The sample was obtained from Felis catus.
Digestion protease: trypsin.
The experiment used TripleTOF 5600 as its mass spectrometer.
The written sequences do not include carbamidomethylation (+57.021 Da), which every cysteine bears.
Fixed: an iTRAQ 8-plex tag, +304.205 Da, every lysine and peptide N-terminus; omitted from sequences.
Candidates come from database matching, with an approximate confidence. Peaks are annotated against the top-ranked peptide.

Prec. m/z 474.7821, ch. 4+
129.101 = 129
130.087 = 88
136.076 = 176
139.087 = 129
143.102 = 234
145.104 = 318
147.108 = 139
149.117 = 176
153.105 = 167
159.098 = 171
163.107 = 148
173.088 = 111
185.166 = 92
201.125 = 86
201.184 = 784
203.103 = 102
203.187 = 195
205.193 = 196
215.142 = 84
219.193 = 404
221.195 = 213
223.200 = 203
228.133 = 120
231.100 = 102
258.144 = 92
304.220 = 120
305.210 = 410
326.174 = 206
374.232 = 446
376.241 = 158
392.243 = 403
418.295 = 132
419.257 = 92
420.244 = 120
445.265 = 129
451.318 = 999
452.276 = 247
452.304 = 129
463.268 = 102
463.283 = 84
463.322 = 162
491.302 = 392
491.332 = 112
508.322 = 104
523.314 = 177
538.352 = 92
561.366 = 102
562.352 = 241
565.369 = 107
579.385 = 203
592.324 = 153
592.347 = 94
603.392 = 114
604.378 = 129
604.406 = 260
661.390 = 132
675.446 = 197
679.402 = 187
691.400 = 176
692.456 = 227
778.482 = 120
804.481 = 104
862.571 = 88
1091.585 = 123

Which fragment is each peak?
392.243: b1+ | 451.318: y1+ | 463.322: a2+ | 561.366: y2-H2O+ | 562.352: y2-NH3+ | 579.385: y2+ | 604.406: b3+ | 675.446: b4+ | 692.456: y3+ | 804.481: b5+ | 862.571: y5+ | 1091.585: b8+

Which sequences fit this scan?
SVLAETEGILQK
Certainty: confident, 99%

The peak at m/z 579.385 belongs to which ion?
mz=579.385; ion=y2+; description=the last 2 residues (QK), charge 1+

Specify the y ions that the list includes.
y1, y2, y3 and y5.

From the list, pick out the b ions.
b1, b3, b4, b5 and b8.